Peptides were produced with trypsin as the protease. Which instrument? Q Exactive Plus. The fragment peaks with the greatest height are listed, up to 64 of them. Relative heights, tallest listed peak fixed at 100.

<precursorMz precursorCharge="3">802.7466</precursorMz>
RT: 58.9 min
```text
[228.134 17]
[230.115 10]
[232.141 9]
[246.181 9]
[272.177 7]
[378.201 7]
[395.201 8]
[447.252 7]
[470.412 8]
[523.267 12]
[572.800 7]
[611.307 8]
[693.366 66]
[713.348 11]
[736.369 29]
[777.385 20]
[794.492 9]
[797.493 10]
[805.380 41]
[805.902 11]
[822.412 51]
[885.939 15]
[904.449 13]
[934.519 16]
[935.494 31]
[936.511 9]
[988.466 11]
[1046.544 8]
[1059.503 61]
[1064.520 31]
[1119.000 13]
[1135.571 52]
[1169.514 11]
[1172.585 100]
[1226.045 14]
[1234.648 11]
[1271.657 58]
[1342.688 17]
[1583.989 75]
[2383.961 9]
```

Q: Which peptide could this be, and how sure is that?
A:
#1 TAPHGHVMVELVAELEGIQYGR [0.99]

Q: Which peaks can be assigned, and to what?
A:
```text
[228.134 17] [?]
[230.115 10] [?]
[232.141 9] [y2]
[246.181 9] [?]
[272.177 7] [?]
[378.201 7] [?]
[395.201 8] [y3]
[447.252 7] [?]
[470.412 8] [?]
[523.267 12] [y4]
[572.800 7] [?]
[611.307 8] [?]
[693.366 66] [y6]
[713.348 11] [?]
[736.369 29] [b14^2+]
[777.385 20] [?]
[794.492 9] [?]
[797.493 10] [?]
[805.380 41] [y7-17]
[805.902 11] [?]
[822.412 51] [y7]
[885.939 15] [b17^2+]
[904.449 13] [?]
[934.519 16] [?]
[935.494 31] [y8]
[936.511 9] [?]
[988.466 11] [?]
[1046.544 8] [y9-18]
[1059.503 61] [b10]
[1064.520 31] [y9]
[1119.000 13] [?]
[1135.571 52] [y10]
[1169.514 11] [?]
[1172.585 100] [b11]
[1226.045 14] [?]
[1234.648 11] [y11]
[1271.657 58] [b12]
[1342.688 17] [b13]
[1583.989 75] [?]
[2383.961 9] [?]
```

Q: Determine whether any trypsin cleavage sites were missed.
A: The peptide contains none.

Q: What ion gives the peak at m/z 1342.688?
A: Peak m/z 1342.688 -> b13: the first 13 residues (TAPHGHVMVELVA), charge 1+.

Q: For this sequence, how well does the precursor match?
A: Computed m/z 802.7460, giving +0.8 ppm error.

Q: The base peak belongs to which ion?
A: Identity of m/z 1172.585: b11 - the first 11 residues (TAPHGHVMVEL), charge 1+.